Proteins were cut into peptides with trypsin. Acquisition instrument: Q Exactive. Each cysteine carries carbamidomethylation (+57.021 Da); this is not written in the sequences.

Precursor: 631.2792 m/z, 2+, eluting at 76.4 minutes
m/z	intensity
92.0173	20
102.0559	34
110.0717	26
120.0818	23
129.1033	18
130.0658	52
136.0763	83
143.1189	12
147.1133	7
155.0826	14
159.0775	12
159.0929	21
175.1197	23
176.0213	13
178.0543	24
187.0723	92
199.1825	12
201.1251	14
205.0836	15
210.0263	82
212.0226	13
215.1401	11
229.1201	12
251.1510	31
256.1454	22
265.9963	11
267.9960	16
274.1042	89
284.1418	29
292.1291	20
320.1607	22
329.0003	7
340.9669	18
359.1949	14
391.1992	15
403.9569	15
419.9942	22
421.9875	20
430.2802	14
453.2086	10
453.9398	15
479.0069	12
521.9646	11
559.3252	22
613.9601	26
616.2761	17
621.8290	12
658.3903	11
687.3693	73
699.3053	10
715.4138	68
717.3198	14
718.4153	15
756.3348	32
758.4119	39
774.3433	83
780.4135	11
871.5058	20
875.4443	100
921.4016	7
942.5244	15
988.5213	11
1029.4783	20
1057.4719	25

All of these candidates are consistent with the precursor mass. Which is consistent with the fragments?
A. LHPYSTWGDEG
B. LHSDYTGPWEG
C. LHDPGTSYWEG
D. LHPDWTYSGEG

Selected: B, LHSDYTGPWEG.

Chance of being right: 99%
Annotation:
m/z 205.0836: y2 +EG
m/z 251.1510: b2 +LH
m/z 453.2086: b4 +SD
m/z 616.2761: b5 +Y
m/z 717.3198: b6 +T
m/z 774.3433: b7 +G
m/z 1057.4719: b9 +PW
m/z 187.0723: y2-H2O
m/z 699.3053: b6-H2O
m/z 756.3348: b7-H2O
m/z 1029.4783: a9
m/z 102.0559: imm E
m/z 110.0717: imm H
m/z 136.0763: imm Y
m/z 159.0929: imm W